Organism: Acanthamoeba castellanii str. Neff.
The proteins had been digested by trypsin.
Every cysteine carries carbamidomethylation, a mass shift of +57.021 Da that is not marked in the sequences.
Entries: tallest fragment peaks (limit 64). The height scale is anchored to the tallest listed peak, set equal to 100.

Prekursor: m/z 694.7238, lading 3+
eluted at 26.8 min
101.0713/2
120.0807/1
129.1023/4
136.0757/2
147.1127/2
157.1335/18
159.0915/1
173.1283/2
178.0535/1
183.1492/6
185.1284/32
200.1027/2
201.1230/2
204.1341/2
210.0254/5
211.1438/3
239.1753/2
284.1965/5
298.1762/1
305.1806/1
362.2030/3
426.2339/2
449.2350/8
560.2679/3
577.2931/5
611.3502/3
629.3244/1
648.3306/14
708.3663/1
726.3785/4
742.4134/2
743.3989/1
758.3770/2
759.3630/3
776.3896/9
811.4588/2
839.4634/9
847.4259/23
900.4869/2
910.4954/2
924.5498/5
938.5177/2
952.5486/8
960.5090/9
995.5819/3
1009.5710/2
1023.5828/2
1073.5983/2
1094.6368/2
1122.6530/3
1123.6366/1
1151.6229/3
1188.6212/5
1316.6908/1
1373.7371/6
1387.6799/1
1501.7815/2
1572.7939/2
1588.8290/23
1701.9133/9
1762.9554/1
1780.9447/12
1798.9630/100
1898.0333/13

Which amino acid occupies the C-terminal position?
K = lysine.

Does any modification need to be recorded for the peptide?
No, there is none to report.

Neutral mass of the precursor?
Using (m/z − 1.00728) × 3, the mass is 2081.150 Da.

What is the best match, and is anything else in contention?
AIVPLSQGKDIIAQAQSGTGK 0.99

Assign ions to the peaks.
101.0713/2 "immonium Q"
120.0807/1 "?"
129.1023/4 "y1-H2O+"
136.0757/2 "?"
147.1127/2 "y1+"
157.1335/18 "a2+"
159.0915/1 "?"
173.1283/2 "internal-LS-CO"
178.0535/1 "?"
183.1492/6 "internal-PL-CO"
185.1284/32 "b2+"
200.1027/2 "internal-AQ"
201.1230/2 "internal-LS"
204.1341/2 "y2+"
210.0254/5 "?"
211.1438/3 "internal-PL"
239.1753/2 "?"
284.1965/5 "b3+"
298.1762/1 "internal-PLS"
305.1806/1 "y3+"
362.2030/3 "y4+"
426.2339/2 "internal-PLSQ"
449.2350/8 "y5+"
560.2679/3 "y6-NH3+"
577.2931/5 "y6+"
611.3502/3 "internal-PLSQGK"
629.3244/1 "?"
648.3306/14 "y7+"
708.3663/1 "?"
726.3785/4 "?"
742.4134/2 "?"
743.3989/1 "?"
758.3770/2 "y8-H2O+"
759.3630/3 "y8-NH3+"
776.3896/9 "y8+"
811.4588/2 "?"
839.4634/9 "?"
847.4259/23 "y9+"
900.4869/2 "?"
910.4954/2 "?"
924.5498/5 "?"
938.5177/2 "?"
952.5486/8 "?"
960.5090/9 "y10+"
995.5819/3 "?"
1009.5710/2 "b10+"
1023.5828/2 "?"
1073.5983/2 "y11+"
1094.6368/2 "?"
1122.6530/3 "b11+"
1123.6366/1 "?"
1151.6229/3 "?"
1188.6212/5 "y12+"
1316.6908/1 "?"
1373.7371/6 "y14+"
1387.6799/1 "?"
1501.7815/2 "?"
1572.7939/2 "?"
1588.8290/23 "y16+"
1701.9133/9 "y17+"
1762.9554/1 "?"
1780.9447/12 "y18-H2O+"
1798.9630/100 "y18+"
1898.0333/13 "y19+"